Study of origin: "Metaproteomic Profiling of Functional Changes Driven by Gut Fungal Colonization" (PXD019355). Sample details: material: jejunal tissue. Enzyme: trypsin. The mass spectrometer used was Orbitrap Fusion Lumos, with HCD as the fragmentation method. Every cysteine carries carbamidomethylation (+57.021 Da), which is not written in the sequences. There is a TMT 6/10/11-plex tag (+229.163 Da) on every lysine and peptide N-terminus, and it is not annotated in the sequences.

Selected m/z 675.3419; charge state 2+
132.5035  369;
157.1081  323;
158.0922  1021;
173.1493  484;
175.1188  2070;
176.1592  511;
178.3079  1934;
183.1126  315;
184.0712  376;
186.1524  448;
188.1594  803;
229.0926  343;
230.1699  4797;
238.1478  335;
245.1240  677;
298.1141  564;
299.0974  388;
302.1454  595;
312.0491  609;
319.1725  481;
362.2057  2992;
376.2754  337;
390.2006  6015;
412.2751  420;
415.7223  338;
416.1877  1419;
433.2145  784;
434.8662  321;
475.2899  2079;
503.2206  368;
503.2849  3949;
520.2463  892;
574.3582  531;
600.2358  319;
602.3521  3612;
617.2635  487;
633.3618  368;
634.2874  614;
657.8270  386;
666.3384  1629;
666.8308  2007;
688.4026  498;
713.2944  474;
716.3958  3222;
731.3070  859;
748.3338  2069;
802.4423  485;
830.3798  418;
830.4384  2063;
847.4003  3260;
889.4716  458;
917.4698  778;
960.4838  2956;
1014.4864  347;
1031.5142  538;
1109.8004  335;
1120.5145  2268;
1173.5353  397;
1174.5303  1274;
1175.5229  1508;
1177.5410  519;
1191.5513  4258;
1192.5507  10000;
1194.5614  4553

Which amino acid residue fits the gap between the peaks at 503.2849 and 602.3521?
The gap is 99.0672, which matches valine (V), residue mass 99.0684.

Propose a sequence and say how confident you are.
#1 CIVNNSNGSR, probability 0.99

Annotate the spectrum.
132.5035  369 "?";
157.1081  323 "y1-H2O";
158.0922  1021 "y1-NH3";
173.1493  484 "?";
175.1188  2070 "y1";
176.1592  511 "?";
178.3079  1934 "?";
183.1126  315 "?";
184.0712  376 "?";
186.1524  448 "?";
188.1594  803 "?";
229.0926  343 "internal-NN";
230.1699  4797 "intact tag";
238.1478  335 "?";
245.1240  677 "y2-NH3";
298.1141  564 "?";
299.0974  388 "?";
302.1454  595 "y3-NH3";
312.0491  609 "?";
319.1725  481 "y3";
362.2057  2992 "a1";
376.2754  337 "?";
390.2006  6015 "b1";
412.2751  420 "?";
415.7223  338 "?";
416.1877  1419 "y4-NH3";
433.2145  784 "y4";
434.8662  321 "?";
475.2899  2079 "a2";
503.2206  368 "y5-NH3";
503.2849  3949 "b2";
520.2463  892 "y5";
574.3582  531 "a3";
600.2358  319 "?";
602.3521  3612 "b3";
617.2635  487 "y6-NH3";
633.3618  368 "?";
634.2874  614 "y6";
657.8270  386 "?";
666.3384  1629 "p-H2O++";
666.8308  2007 "p-NH3++";
688.4026  498 "a4";
713.2944  474 "?";
716.3958  3222 "b4";
731.3070  859 "y7-NH3";
748.3338  2069 "y7";
802.4423  485 "a5";
830.3798  418 "y8-NH3";
830.4384  2063 "b5";
847.4003  3260 "y8";
889.4716  458 "a6";
917.4698  778 "b6";
960.4838  2956 "y9";
1014.4864  347 "b7-NH3";
1031.5142  538 "b7";
1109.8004  335 "?";
1120.5145  2268 "?";
1173.5353  397 "?";
1174.5303  1274 "?";
1175.5229  1508 "?";
1177.5410  519 "?";
1191.5513  4258 "?";
1192.5507  10000 "?";
1194.5614  4553 "?"

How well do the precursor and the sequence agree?
The deviation from the calculated m/z of 675.3433 is -2.1 ppm.